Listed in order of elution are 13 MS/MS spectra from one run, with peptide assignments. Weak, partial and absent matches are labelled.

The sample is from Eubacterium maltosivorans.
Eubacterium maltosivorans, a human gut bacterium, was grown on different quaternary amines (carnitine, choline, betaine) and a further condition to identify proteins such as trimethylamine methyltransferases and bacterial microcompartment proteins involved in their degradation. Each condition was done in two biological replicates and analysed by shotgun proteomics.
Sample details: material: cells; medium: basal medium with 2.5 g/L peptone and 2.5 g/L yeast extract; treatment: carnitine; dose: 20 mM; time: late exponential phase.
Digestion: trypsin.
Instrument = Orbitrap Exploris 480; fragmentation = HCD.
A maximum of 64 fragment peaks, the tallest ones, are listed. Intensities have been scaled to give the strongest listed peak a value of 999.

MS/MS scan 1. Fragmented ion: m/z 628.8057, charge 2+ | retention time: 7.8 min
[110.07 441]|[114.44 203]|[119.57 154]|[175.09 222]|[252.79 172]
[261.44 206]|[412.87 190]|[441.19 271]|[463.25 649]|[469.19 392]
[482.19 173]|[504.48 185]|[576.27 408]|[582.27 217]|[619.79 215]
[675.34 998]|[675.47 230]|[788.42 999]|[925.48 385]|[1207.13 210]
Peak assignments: y5 = 576.27; y6 = 675.34; y7 = 788.42; y8 = 925.48; y8++ = 463.25; b4 = 469.19; b5 = 582.27; a2 = 175.09; a4 = 441.19; prec-H2O++ = 619.79; H immonium = 110.07
Suggested sequence: MAEHLVSQGER 90%
Modifications: none
Theoretical neutral mass: 1255.5979 Da
Share of listed intensity explained: 75%
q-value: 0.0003

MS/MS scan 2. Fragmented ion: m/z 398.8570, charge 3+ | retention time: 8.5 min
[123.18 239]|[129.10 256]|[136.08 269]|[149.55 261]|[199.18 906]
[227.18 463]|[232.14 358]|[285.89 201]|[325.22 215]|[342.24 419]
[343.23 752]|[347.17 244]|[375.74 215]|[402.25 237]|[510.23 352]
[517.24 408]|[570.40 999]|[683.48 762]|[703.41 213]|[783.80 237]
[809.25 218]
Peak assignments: y2 = 232.14; y3 = 347.17; y4 = 510.23; b4 = 517.24; Y immonium = 136.08
Suggested sequence: KQEMPAYDGR 90%
Modifications: none
Theoretical neutral mass: 1193.5499 Da
Share of listed intensity explained: 20%
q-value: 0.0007

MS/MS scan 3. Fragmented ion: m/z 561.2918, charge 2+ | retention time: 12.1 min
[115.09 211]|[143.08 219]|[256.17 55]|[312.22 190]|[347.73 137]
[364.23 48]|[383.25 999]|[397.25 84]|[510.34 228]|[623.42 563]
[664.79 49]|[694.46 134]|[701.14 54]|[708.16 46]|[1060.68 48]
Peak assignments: b2 = 143.08; b3 = 256.17; a2 = 115.09
Suggested sequence: AALM[Oxidation]TAAIMRG 40%; AALMTAAIM[Oxidation]RG 20%

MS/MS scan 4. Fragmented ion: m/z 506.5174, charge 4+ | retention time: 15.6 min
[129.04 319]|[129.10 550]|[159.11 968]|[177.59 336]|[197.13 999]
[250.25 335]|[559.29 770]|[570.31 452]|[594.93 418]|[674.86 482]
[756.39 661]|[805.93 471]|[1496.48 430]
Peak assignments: y11++ = 674.86; y12++ = 756.39; y13++ = 805.93; y1-H2O = 129.10; a2 = 159.11
Suggested sequence: SVEPVYIRPSYAEEQKK 60%

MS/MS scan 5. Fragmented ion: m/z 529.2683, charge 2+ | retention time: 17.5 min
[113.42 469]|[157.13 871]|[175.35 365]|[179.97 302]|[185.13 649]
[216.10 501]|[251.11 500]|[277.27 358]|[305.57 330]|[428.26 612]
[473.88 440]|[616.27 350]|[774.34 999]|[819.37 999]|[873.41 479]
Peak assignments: y4 = 616.27; y6 = 774.34; y7 = 873.41; b2 = 185.13; a2 = 157.13
Suggested sequence: ALVGTDYYR 90%
Modifications: none
Theoretical neutral mass: 1056.5240 Da
Share of listed intensity explained: 41%
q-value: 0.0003

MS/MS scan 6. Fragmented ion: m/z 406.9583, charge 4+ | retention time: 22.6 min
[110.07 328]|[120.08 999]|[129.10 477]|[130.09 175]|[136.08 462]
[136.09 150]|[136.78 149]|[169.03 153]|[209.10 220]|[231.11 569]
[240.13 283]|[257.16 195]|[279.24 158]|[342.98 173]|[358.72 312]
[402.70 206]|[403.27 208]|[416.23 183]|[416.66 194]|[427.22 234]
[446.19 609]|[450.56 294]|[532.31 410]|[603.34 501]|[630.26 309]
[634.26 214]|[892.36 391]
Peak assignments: y3 = 403.27; y4 = 532.31; y5 = 603.34; y6++ = 358.72; y7++ = 416.23; y11+++ = 450.56; y1-H2O = 129.10; y1-NH3 = 130.09; y2-H2O = 257.16; b5-NH3 = 630.26; b7-NH3 = 892.36; b7-H2O++ = 446.19; prec-NH3++++ = 402.70; internal AH = 209.10; H immonium = 110.07; F immonium = 120.08; Y immonium = 136.08
Suggested sequence: QFAHYFDLAEKQK 99%
Modifications: none
Theoretical neutral mass: 1623.8045 Da
Share of listed intensity explained: 73%
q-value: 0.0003

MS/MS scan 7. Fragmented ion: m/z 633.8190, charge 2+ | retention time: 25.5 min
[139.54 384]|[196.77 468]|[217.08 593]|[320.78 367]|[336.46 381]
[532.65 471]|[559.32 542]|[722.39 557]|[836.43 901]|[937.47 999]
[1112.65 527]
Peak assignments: y7 = 836.43; y8 = 937.47; b2 = 217.08
Suggested sequence: DTITLSEGQFR 90%
Modifications: none
Theoretical neutral mass: 1265.6252 Da
Share of listed intensity explained: 40%
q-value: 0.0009

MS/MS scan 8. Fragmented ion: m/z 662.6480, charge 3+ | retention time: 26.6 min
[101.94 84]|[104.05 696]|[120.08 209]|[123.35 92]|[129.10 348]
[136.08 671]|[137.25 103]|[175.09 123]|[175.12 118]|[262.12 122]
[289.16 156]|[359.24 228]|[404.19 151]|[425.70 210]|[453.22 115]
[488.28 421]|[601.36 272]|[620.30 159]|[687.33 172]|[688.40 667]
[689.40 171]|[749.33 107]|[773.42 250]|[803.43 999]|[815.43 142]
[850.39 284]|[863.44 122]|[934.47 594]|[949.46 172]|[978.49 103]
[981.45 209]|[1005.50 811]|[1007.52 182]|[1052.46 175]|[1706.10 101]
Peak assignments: y1 = 175.12; y3 = 359.24; y4 = 488.28; y5 = 601.36; y6 = 688.40; y7 = 803.43; y8 = 934.47; y9 = 1005.50; b6 = 687.33; b7 = 850.39; b7++ = 425.70; b8 = 981.45; b9 = 1052.46; M immonium = 104.05; Y immonium = 136.08
Suggested sequence: TEKAQEYMAMDSLEIAR 99%
Modifications: none
Theoretical neutral mass: 1984.9234 Da
Share of listed intensity explained: 68%
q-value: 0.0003

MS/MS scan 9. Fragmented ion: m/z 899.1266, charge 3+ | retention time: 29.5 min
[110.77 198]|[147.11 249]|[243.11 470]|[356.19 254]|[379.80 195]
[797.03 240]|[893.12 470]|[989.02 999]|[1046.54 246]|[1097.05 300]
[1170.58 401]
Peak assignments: y1 = 147.11; y16++ = 989.02; y18++ = 1097.05; b2 = 243.11; b3 = 356.19; prec-H2O+++ = 893.12
Suggested sequence: QNIFTDPQKPMRVEPTIYEFNK 90%
Modifications: none
Theoretical neutral mass: 2694.3476 Da
Share of listed intensity explained: 68%
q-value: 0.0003

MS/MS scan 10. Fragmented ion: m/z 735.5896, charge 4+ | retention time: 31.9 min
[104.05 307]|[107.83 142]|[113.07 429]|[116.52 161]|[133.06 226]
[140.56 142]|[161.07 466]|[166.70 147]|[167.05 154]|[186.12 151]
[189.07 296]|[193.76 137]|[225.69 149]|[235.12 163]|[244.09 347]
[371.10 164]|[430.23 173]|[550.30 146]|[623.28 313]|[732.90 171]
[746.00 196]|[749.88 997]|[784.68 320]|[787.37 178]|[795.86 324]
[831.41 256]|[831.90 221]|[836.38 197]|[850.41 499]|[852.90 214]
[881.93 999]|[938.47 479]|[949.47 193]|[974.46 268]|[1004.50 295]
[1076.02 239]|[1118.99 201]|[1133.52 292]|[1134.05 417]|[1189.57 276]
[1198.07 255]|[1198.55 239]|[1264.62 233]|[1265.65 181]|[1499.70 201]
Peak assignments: y4 = 430.23; y10 = 1264.62; y12++ = 749.88; y13++ = 831.41; y14++ = 881.93; y15++ = 938.47; y18++ = 1076.02; y19++ = 1133.52; y20++ = 1198.07; b2 = 189.07; y2-H2O = 186.12; a2 = 161.07; M immonium = 104.05
Suggested sequence: GMIDQEDGSMITYPHYWESRLPEGK 90%
Modifications: none
Theoretical neutral mass: 2938.3266 Da
Share of listed intensity explained: 41%
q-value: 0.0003

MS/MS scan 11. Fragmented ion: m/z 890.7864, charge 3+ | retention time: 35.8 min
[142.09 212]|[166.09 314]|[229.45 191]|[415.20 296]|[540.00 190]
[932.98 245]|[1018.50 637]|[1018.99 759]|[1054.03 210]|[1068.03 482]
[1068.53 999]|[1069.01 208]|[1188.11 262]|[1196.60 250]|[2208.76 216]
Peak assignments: y1 = 166.09; b4 = 415.20; b17++ = 932.98; b19++ = 1018.50; b20++ = 1068.03; b23++ = 1196.60; b20++ iso1 = 1068.53
Suggested sequence: M[Oxidation]PGLPKEPAAERIDVDENGVISGLF 90%
Modifications: oxidation on M1
Theoretical neutral mass: 2669.3371 Da
Share of listed intensity explained: 59%
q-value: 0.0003

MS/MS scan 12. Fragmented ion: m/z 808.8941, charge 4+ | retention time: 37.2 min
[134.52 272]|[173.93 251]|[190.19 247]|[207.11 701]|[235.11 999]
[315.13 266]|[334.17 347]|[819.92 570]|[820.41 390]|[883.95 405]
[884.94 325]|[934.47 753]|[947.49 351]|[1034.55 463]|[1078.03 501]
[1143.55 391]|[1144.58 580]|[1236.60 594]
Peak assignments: y15++ = 819.92; y16++ = 883.95; y17++ = 934.47; y20++ = 1078.03; y21++ = 1143.55; y23++ = 1236.60; b2 = 235.11; b3 = 334.17; a2 = 207.11
Suggested sequence: SFVAGADIGEMSSLTQAEGEAFGKKGNDIFR 90%
Modifications: none
Theoretical neutral mass: 3231.5506 Da
Share of listed intensity explained: 63%
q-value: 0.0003

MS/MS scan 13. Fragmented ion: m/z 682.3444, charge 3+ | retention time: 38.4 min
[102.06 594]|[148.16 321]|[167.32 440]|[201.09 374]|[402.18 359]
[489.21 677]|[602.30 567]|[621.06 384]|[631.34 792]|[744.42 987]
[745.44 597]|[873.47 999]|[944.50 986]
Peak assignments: y5 = 631.34; y6 = 744.42; y7 = 873.47; y8 = 944.50; b4 = 489.21; b5 = 602.30; internal EA = 201.09; E immonium = 102.06
Suggested sequence: QTMQILQEEAELDEIVR 90%
Modifications: none
Theoretical neutral mass: 2044.0147 Da
Share of listed intensity explained: 74%
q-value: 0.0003